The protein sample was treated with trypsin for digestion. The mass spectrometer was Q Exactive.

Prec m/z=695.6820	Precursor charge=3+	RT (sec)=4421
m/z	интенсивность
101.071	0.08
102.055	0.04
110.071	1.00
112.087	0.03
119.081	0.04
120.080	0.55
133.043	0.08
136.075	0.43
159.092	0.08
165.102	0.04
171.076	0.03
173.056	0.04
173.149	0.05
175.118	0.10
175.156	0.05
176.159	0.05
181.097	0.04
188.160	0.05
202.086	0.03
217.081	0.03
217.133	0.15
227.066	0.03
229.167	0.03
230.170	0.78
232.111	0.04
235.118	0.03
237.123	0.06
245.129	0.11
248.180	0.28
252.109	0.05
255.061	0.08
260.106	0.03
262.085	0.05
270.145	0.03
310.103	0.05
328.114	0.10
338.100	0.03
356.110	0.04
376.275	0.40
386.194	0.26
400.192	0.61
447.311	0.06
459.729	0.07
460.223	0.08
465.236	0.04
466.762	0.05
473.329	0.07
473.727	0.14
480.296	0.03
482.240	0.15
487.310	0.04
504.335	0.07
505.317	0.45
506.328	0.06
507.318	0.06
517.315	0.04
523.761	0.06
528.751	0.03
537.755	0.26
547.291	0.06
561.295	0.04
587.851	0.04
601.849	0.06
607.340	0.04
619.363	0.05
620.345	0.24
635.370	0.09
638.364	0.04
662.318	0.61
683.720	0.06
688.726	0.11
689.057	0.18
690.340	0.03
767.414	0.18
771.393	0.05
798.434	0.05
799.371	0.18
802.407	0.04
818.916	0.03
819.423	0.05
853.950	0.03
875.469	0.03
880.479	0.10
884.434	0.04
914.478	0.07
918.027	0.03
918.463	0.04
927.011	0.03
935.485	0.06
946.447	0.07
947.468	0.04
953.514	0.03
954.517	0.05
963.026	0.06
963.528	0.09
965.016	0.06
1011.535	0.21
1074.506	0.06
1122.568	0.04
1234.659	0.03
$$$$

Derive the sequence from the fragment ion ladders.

Neutral mass 2084.024 Da (precursor m/z 695.6820, 3+).

With water plus a proton (19.018) as the starting point, the y ladder from the C-terminus reads:
y1 376.275: +357.257 = K(+229.16)
y2 505.317: +129.042 = E
y3 620.345: +115.028 = tentatively D
y4 767.414: +147.069 = F
y5 914.478: +147.064 = F
y6 1011.535: +97.057 = P
Difference between MH+ and the last y ion: 1073.50 = a gap (residues unknown)

With a proton (1.007) as the starting point, the b ladder from the N-terminus reads:
b? 547.291: +546.284 = a mass that would fit M + W, after taking off the terminal +229.16
b? 662.318: +115.027 = D
b? 799.371: +137.053 = H
b? 946.447: +147.076 = F
b? 1074.506: +128.059 = Q

Together the steps give [gap 546.284]DHFQPFF[gap 115.028]EK(tmt), with each open stretch written as its mass.

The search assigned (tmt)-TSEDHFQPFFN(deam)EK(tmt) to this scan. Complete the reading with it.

Gap 546.284 -> (tmt)-TSE (546.285)
Gap 115.028 -> N(deam) (115.027)
Calculated mass 2084.026 Da; observed 2084.024 Da.

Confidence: 99%
Interpreted peaks: 101.071 immonium Q | 102.055 immonium E | 110.071 immonium H | 120.080 immonium F | 217.081 int SE | 217.133 int PF-CO | 230.170 intact tag | 245.129 int PF | 376.275 y1+ | 400.192 b5++ | 473.727 b6++ | 487.310 y2-H2O+ | 505.317 y2+ | 528.751 b7-H2O++ | 537.755 b7++ | 547.291 b3+ | 561.295 y7-H2O++ | 620.345 y3+ | 662.318 b4+ | 767.414 y4+ | 799.371 b5+ | 914.478 y5+ | 946.447 b6+ | 1011.535 y6+ | 1074.506 b7+ | 1122.568 y7-NH3+